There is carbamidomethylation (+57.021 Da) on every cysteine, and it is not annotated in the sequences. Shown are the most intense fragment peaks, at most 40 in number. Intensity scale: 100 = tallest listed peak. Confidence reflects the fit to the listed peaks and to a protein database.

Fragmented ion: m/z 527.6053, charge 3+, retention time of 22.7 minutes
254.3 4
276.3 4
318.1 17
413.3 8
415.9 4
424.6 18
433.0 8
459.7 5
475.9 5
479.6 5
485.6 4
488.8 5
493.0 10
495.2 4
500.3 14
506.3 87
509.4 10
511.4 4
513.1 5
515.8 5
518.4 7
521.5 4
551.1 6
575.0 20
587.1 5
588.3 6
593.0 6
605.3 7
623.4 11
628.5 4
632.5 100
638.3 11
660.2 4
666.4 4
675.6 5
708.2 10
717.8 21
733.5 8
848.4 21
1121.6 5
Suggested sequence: M[Oxidation]GIDATKPLSGYSPK
Confidence in the match: 99%
Theoretical neutral mass: 1579.7916 Da; Matched intensity: 54%; Cleavages seen: 7 of 14; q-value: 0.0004
Ion assignments:
- y5+, 551.1
- y5++, 276.3
- y6+, 638.3
- y8+, 848.4
- y8++, 424.6
- y9++, 488.8
- y11++, 575.0
- y12++, 632.5
- y13+++, 459.7
- b3+, 318.1
- b4+, 433.0
- b6+, 605.3
- b10++, 515.8
- y12-H2O++, 623.4
- b6-H2O+, 587.1
- b14++ or y14++, 717.8

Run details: The study covers Acetobacterium wieringae and Anaerotignum neopropionicum DSM 3847. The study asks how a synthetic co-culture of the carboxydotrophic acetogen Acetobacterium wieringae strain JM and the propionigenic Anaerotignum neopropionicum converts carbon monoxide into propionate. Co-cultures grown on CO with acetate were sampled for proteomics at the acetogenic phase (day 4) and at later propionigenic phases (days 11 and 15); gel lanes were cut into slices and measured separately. The sample: strain: Acetobacterium wieringae strain JM + Anaerotignum neopropionicum DSM 3847; material: cell pellet; treatment: carbon monoxide with 20 mM acetate; medium: basal medium with 1 mM formate, 0.1 g/L yeast extract, 20 mM acetate, CO/N2/CO2 (50:30:20) headspace; time: day 15; extract: SDS lysate, in-gel trypsin digest; fraction: gel slice 1. Proteins were proteolysed with trypsin. The spectra come from LTQ Orbitrap, and fragmentation was by CID. Fragment tolerance: 0.5 m/z.